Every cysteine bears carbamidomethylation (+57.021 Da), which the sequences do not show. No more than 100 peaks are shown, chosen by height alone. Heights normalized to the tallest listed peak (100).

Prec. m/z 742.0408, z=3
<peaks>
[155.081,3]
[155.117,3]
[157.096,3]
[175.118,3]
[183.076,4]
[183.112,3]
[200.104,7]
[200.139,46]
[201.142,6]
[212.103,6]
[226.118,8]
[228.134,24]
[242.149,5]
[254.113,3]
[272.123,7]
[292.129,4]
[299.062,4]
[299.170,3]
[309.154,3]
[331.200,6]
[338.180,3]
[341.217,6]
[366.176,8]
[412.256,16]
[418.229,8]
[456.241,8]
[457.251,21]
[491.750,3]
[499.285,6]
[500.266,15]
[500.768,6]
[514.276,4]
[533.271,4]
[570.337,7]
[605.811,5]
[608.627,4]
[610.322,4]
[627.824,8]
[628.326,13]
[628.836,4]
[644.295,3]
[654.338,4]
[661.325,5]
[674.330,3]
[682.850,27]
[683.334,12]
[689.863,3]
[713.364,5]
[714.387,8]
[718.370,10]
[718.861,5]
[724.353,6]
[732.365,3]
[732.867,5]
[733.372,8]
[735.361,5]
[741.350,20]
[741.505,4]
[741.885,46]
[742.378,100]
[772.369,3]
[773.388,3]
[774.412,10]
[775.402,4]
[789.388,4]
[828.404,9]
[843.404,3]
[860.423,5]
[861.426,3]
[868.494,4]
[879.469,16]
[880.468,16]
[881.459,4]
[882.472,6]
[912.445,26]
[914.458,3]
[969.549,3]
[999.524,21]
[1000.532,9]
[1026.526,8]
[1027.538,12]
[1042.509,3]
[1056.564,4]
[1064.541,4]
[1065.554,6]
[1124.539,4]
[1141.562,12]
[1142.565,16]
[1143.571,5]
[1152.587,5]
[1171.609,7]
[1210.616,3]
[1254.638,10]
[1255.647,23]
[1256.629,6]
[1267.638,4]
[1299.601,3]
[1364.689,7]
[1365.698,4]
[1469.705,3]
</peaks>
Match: AQQGLYQAPGPNPQFQSPPAK - 99%
Calculated mass: 2223.1073 Da | Precursor mass error: -3.0 ppm | Backbone bonds with an ion: 10 of 20 | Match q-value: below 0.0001 | Neutral mass: 2223.101 Da | Order not fixed by the main ion series: A1-Q2, Q3-Y6, P11-N12, P13-Q14, F15-Q16, P18-K21
Peak annotations:
  412.256 y4+
  499.285 y5+
  774.412 y7+
  999.524 y9+
  500.266 y9++
  1210.616 y11+
  605.811 y11++
  1267.638 y12+
  1364.689 y13+
  682.850 y13++
  718.370 y14++
  200.104 b2+
  661.325 b6+
  789.388 b7+
  860.423 b8+
  200.139 y2-H2O+
  610.322 y6-NH3+
  491.750 y9-NH3++
  674.330 y13-NH3++
  773.388 y15-H2O++
  183.076 b2-NH3+
  644.295 b6-NH3+
  772.369 b7-NH3+
  843.404 b8-NH3+
  226.118 int. APG
  299.170 int. QGL
  309.154 int. PNP
  366.176 int. PGPN
  201.142 y2-H2O+ isotope
  500.768 y9++ isotope
  861.426 b8+ isotope
  1000.532 y9+ isotope
  1365.698 y13+ isotope
Looks chimeric with: GIAADSTNALLPANR/2 at m/z 742.40, with y1+ 175.118, b3+ 242.149, y4+ 457.251, y5+ 570.337, y8+ 868.494, b10+ 914.458, y9+ 969.549, b11+ 1027.538, y11+ 1171.609

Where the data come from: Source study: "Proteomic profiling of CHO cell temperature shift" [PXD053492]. The sample under study is from Cricetulus griseus. Digestion protease: trypsin. The peptide ions were fragmented by HCD; the mass spectrometer was Orbitrap Eclipse.